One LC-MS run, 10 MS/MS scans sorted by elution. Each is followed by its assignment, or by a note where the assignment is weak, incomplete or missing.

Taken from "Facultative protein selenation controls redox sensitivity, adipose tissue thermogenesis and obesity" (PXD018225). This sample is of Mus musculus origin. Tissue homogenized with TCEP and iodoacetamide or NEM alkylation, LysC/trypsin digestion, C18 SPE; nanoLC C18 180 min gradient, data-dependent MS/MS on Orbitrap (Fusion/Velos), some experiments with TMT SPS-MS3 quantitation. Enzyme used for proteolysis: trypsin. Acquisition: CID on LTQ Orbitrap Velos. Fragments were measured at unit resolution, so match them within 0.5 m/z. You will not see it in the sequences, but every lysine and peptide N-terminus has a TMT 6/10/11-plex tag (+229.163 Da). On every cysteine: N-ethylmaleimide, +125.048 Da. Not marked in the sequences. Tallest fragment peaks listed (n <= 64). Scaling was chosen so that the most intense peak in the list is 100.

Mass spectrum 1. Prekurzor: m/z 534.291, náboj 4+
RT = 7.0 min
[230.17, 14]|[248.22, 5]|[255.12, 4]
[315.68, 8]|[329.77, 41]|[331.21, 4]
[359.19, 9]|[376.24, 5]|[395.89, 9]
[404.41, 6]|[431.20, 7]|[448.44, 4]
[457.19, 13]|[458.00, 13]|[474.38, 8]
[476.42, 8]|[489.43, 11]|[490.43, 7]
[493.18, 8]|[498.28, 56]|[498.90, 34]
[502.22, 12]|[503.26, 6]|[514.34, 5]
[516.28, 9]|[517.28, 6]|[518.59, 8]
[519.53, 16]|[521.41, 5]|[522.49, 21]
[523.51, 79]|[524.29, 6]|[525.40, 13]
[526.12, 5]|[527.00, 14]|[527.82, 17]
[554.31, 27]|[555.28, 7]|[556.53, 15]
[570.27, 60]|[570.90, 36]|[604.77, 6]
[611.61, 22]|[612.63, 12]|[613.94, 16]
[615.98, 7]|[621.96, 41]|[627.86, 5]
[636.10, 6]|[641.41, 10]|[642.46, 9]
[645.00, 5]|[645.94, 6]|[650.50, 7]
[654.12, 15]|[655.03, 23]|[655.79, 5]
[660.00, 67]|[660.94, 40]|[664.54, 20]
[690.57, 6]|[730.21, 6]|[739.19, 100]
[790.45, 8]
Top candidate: GSGARPASPESTPRPGQPR (near certain, 99%)
Modifications: only the fixed ones | Molecular formula: C86[13C]4H149N30[15N]O29 | Theoretical neutral mass: 2133.1242 Da | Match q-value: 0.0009 | Protein match: Perilipin-1 (Plin1, Q8CGN5) | Order not shown by the fragments: G1-G3, P9-E10, P13-R14, G16-Q17, P18-R19
Fragment annotation:
255.12	y2-NH3
329.77	b5²⁺
431.20	b3
457.19	y4
489.43	y9-H2O²⁺
493.18	y14³⁺
498.28	y9²⁺
502.22	b4
527.82	b14³⁺
554.31	y5
555.28	y5+i
570.27	b10²⁺
611.61	y11²⁺
613.94	b11²⁺
621.96	b17³⁺
641.41	b5-NH3
655.03	y12²⁺
664.54	b12²⁺
690.57	y13²⁺
739.19	y14²⁺
790.45	y7-NH3

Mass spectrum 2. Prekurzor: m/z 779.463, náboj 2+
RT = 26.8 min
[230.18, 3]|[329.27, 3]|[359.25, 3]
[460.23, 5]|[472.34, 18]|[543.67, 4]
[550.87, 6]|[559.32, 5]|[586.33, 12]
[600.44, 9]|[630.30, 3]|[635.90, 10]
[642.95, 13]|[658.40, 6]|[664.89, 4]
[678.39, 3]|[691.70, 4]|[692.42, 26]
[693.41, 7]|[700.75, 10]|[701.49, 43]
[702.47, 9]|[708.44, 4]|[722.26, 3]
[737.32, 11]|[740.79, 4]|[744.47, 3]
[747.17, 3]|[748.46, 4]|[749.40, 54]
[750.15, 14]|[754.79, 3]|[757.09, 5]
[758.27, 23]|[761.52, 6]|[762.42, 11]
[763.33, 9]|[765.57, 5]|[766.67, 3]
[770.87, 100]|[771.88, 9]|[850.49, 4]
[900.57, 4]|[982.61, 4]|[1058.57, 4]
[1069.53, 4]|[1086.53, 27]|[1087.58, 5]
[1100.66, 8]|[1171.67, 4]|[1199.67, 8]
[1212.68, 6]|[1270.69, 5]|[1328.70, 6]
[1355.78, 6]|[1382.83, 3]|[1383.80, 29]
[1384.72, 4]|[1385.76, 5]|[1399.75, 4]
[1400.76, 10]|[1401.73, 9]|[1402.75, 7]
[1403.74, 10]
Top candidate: VMVANRGEIAIR (near certain, 99%)
Modifications: only the fixed ones | Molecular formula: C64[13C]4H121N20[15N]O18S | Theoretical neutral mass: 1556.9024 Da | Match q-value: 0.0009 | Order not shown by the fragments: G7-E8
Fragment annotation:
329.27	b1
359.25	y3
460.23	b2
472.34	y4
559.32	b3
600.44	b9²⁺
630.30	b4
635.90	b10²⁺
658.40	y6
692.42	b11²⁺
744.47	b5
770.87	prec-H2O²⁺
900.57	b6
982.61	y9-NH3
1058.57	a8
1069.53	b8-NH3
1086.53	b8
1087.58	b8+i
1171.67	a9
1199.67	b9
1212.68	y11-NH3
1270.69	b10
1355.78	a11
1383.80	b11
1384.72	b11+i

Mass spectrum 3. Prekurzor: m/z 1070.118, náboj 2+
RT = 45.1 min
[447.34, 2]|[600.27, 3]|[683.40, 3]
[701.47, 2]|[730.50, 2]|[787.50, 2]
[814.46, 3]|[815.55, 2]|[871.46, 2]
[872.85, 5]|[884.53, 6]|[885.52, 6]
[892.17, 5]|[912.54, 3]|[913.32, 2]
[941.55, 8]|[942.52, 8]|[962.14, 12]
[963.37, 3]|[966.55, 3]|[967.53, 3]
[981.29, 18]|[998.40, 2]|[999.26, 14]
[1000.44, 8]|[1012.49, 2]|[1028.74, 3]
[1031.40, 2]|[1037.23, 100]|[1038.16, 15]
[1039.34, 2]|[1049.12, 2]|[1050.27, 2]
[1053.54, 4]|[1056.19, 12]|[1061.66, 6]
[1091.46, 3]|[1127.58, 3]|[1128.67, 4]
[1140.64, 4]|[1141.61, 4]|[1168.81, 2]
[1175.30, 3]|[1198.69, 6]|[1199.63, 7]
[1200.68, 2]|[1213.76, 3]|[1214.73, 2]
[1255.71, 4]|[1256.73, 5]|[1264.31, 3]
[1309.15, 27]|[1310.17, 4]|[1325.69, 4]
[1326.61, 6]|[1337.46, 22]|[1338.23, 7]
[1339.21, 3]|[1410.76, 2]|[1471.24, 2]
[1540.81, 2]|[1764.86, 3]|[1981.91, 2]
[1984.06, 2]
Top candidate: LQETLGQAGAGPGPSVAK (near certain, 99%)
Modifications: only the fixed ones | Molecular formula: C88[13C]8H161N23[15N]2O29 | Theoretical neutral mass: 2138.2101 Da | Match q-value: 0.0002 | Protein match: Tyrosine-protein phosphatase non-receptor type 23 (Ptpn23, Q6PB44) | Order not shown by the fragments: L1-E3, A8-G9, P14-V16, A17-K18
Fragment annotation:
447.34	y2
600.27	b3
683.40	b4-H2O
701.47	b4
730.50	y5
787.50	y6
814.46	b5
871.46	b6
884.53	y7
941.55	y8
1053.54	b8-NH3
1127.58	b9
1140.64	y11
1198.69	b10
1255.71	b11
1325.69	y13

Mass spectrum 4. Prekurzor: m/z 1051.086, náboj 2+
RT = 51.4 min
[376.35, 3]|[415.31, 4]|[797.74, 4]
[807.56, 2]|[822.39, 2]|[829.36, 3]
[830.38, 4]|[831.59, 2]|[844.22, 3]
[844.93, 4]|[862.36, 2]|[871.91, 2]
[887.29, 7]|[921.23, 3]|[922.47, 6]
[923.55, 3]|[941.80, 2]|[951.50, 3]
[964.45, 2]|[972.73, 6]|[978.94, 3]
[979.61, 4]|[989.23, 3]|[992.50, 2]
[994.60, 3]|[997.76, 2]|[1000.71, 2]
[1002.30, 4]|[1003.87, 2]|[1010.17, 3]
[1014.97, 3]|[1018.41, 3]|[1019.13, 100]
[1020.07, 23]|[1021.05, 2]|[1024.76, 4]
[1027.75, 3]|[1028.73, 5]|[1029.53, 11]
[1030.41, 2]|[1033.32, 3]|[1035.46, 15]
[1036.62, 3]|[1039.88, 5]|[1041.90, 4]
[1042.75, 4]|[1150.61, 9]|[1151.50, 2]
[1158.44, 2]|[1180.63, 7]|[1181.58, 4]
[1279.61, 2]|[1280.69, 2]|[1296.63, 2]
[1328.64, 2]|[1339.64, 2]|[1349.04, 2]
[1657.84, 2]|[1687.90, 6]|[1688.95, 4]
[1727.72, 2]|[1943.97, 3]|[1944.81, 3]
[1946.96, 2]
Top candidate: VDYKADEWLM(+15.99)K (very likely, 90%)
Modifications: oxidation on M10 | Molecular formula: C88[13C]12H156N17[15N]3O26S | Theoretical neutral mass: 2100.1534 Da | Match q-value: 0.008 | Order not shown by the fragments: V1-D2, Y3-K4, W8-M10
Fragment annotation:
376.35	y1
822.39	y4
829.36	y9²⁺
951.50	y5
964.45	b4
1035.46	b5
1036.62	b5+i
1150.61	b6
1151.50	b6+i
1279.61	b7
1280.69	b7+i
1657.84	y9

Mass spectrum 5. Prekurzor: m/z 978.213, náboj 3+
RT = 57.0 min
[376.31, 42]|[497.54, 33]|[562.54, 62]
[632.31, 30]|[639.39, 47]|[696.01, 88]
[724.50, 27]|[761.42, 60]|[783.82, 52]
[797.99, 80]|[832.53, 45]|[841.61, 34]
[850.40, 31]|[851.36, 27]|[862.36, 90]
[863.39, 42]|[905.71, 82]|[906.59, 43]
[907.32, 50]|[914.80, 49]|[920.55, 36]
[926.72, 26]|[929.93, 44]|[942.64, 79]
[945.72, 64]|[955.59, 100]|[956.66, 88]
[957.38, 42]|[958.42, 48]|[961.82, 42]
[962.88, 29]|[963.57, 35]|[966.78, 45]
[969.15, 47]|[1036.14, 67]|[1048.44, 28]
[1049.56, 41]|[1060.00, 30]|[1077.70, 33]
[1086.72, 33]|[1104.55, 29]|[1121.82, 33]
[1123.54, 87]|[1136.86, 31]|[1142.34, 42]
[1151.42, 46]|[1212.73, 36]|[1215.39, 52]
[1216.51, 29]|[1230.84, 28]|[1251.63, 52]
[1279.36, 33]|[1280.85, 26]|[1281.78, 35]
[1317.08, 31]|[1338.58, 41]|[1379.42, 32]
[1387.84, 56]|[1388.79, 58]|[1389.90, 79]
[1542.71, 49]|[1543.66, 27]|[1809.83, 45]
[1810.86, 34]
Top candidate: AAHKQEPGLGFSFELTEQQK (near certain, 99%)
Modifications: only the fixed ones | Molecular formula: C124[13C]12H213N30[15N]3O38 | Theoretical neutral mass: 2931.6063 Da | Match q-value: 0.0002 | Protein match: Medium-chain specific acyl-CoA dehydrogenase, mitochondrial (Acadm, P45952) | Order not shown by the fragments: K4-E6, P7-G8, E14-L15
Fragment annotation:
376.31	y1
562.54	b6²⁺
632.31	y3
639.39	b8²⁺
696.01	b9²⁺
724.50	b10²⁺
761.42	y4
797.99	b11²⁺
841.61	b12²⁺
862.36	y5
863.39	y5+i
905.71	y14²⁺
914.80	b13²⁺
1036.14	b15²⁺
1086.72	b16²⁺
1104.55	y7
1123.54	b6
1151.42	b17²⁺
1212.73	y17²⁺
1215.39	b18²⁺
1251.63	y8
1279.36	b19²⁺
1280.85	y18²⁺
1317.08	y19²⁺
1338.58	y9
1542.71	y11
1543.66	y11+i
1809.83	y14
1810.86	y14+i

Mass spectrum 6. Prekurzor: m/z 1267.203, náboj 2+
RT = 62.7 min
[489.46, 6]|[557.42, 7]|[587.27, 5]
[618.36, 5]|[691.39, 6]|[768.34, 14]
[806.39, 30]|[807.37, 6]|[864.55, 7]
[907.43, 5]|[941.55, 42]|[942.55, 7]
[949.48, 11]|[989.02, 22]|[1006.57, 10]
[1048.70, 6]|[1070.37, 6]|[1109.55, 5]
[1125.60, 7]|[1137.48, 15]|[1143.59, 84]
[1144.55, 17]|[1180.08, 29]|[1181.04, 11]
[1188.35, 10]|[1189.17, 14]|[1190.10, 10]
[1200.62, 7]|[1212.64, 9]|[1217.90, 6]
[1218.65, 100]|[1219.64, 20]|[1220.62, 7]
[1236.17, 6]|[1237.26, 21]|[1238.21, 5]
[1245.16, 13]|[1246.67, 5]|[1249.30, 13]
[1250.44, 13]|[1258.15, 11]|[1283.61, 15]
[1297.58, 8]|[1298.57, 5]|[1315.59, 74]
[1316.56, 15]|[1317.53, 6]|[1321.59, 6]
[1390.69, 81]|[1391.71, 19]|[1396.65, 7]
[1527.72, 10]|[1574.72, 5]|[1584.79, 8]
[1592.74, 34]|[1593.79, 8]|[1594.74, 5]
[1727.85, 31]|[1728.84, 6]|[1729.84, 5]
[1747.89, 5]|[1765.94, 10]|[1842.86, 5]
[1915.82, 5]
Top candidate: IVDRIDSDGDGLVTTEELK (near certain, 99%)
Modifications: only the fixed ones | Molecular formula: C103[13C]8H187N25[15N]2O39 | Theoretical neutral mass: 2532.3689 Da | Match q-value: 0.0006 | Protein match: Reticulocalbin-1 (Rcn1, Q05186) | Order not shown by the fragments: I1-D3, R4-D6, S7-D8, G9-D10, G11-L12, T14-E16, L18-K19
Fragment annotation:
489.46	y2
557.42	b3
618.36	y3
941.55	b6
942.55	b6+i
949.48	y6
989.02	y16²⁺
1048.70	y7
1125.60	b8-H2O
1143.59	b8
1144.55	b8+i
1218.65	y9
1219.64	y9+i
1258.15	prec-H2O²⁺
1297.58	b10-H2O
1315.59	b10
1316.56	b10+i
1390.69	y11
1391.71	y11+i
1574.72	y13-H2O
1584.79	b13
1592.74	y13
1593.79	y13+i
1915.82	b16

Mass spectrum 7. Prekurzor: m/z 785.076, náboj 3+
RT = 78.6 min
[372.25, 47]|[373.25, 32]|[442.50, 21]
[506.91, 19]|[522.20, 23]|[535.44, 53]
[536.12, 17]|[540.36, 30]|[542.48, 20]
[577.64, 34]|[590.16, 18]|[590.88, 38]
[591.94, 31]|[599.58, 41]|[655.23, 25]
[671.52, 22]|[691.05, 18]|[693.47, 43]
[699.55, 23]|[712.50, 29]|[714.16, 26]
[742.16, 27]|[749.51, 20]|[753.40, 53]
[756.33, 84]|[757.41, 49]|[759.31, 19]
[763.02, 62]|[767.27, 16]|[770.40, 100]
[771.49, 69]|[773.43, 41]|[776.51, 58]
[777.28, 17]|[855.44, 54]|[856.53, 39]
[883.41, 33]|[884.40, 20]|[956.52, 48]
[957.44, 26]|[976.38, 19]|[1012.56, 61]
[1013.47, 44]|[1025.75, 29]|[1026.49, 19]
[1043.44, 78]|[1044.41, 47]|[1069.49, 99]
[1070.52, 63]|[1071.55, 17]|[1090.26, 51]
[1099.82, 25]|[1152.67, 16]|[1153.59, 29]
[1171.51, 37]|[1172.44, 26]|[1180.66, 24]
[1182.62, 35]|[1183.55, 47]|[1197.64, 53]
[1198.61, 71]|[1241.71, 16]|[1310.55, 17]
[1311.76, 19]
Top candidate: LCAQLEGLQSTVTDHVER (near certain, 99%)
Modifications: only the fixed ones | Molecular formula: C97[13C]4H166N27[15N]O34S | Theoretical neutral mass: 2352.1947 Da | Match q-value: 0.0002 | Protein match: Enhancer of mRNA-decapping protein 4 (Edc4, Q3UJB9) | Order not shown by the fragments: L1-Q4
Fragment annotation:
506.91	b6²⁺
522.20	y9²⁺ or y4-H2O
540.36	y4
655.23	y5
671.52	y12²⁺
699.55	b10²⁺
753.40	b4-NH3
756.33	y6
757.41	y6+i
770.40	b4
855.44	y7
883.41	b5
884.40	b5+i
956.52	y8
957.44	y8+i
976.38	b15²⁺
1012.56	b6
1013.47	b6+i
1025.75	b16²⁺
1026.49	y9-NH3
1043.44	y9
1044.41	y9+i
1069.49	b7
1070.52	b7+i
1090.26	b17²⁺
1153.59	y10-H2O
1171.51	y10
1172.44	y10+i
1182.62	b8
1310.55	b9

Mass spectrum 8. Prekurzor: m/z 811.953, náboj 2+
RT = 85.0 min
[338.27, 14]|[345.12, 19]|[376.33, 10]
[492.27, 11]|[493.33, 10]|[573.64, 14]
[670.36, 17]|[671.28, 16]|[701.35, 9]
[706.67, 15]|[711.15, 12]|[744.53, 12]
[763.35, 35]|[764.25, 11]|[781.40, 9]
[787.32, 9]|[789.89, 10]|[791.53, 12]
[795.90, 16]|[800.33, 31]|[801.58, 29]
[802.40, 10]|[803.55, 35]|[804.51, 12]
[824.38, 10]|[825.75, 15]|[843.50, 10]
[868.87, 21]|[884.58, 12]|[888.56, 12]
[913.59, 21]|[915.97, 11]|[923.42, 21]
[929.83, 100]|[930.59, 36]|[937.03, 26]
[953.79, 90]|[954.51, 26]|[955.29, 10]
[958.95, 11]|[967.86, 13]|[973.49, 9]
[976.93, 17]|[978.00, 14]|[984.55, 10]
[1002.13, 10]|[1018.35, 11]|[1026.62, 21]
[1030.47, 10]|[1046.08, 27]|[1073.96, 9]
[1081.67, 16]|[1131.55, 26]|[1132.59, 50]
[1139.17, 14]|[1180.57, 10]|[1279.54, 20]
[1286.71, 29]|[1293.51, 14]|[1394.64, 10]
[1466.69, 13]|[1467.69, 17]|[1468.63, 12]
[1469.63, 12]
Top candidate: DFPGPPLPPFPGR (very likely, 90%)
Modifications: only the fixed ones | Molecular formula: C76[13C]4H116N17[15N]O18 | Theoretical neutral mass: 1621.8820 Da | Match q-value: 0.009 | Protein match: Melanoma inhibitory activity protein 2 (Mia2, Q91ZV0) | Order not shown by the fragments: P3-L7, P8-R13
Fragment annotation:
345.12	b1
492.27	b2
670.36	y6
953.79	b7
1131.55	y11

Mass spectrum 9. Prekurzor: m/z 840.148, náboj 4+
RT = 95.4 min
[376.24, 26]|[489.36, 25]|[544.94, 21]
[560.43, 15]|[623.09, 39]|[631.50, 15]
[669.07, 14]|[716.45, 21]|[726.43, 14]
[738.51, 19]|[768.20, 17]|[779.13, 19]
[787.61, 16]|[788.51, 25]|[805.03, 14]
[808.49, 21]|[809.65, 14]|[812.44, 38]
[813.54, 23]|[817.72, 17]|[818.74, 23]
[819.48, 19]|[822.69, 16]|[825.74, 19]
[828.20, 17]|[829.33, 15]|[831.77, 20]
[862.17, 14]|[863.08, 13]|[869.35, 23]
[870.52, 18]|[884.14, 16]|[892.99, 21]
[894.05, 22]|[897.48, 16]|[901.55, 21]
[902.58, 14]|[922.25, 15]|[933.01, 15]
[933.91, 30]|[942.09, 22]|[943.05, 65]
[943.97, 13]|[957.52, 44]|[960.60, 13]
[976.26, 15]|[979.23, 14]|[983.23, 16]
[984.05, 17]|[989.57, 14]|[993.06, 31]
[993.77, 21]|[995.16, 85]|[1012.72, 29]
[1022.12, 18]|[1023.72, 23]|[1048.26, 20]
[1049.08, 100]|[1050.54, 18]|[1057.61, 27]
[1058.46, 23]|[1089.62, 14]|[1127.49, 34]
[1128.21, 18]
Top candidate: M(+15.99)TEQPMMCAYCVTEPSAGSDVAAIK (long shot, 35%); MTEQPMM(+15.99)CAYCVTEPSAGSDVAAIK (long shot, 25%); MTEQPM(+15.99)MCAYCVTEPSAGSDVAAIK (long shot, 25%)
Protein match: Medium-chain specific acyl-CoA dehydrogenase, mitochondrial (Acadm, P45952)
Fragment annotation (best match):
376.24	y1
489.36	y2
560.43	y3
623.09	y11²⁺
631.50	y4
787.61	y14²⁺
901.55	y15²⁺
983.23	y16²⁺
989.57	y8
993.06	b13²⁺
1057.61	b14²⁺

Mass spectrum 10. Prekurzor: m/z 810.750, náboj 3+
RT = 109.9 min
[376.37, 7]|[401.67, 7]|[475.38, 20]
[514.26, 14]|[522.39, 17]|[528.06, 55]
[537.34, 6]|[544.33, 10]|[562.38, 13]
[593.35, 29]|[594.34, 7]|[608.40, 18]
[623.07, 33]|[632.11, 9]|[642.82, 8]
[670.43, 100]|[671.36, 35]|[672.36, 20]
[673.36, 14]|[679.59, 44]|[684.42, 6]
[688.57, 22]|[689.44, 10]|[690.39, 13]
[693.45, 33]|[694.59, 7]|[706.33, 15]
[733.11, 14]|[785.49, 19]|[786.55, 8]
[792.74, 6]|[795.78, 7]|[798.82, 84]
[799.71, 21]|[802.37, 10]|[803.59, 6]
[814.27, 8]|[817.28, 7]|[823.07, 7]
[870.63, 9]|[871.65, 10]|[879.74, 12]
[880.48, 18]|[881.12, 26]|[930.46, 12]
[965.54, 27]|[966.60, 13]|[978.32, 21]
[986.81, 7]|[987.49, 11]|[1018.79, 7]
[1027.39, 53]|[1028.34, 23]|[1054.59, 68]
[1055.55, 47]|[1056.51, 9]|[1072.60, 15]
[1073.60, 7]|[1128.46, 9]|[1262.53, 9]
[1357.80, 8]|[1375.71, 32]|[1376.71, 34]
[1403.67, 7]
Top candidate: TNMLLQLDGSTPICEDIGR (very likely, 90%)
Modifications: only the fixed ones | Molecular formula: C100[13C]4H173N26[15N]O35S2 | Theoretical neutral mass: 2429.2133 Da | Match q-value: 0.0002 | Protein match: Mitochondrial-processing peptidase subunit beta (Pmpcb, Q9CXT8) | Order not shown by the fragments: T1-L4, Q6-T11, P12-I13, C14-R19
Fragment annotation:
514.26	y8²⁺
608.40	y10²⁺ or b9²⁺
642.82	b10-H2O²⁺
693.45	b11-H2O²⁺
785.49	b5-NH3
786.55	b5-NH3+i
798.82	b13-H2O²⁺
802.37	b5
817.28	y6
871.65	y15²⁺
930.46	y7 or b6
1027.39	y8
1028.34	y8+i
1128.46	y9 or b18²⁺
1403.67	b11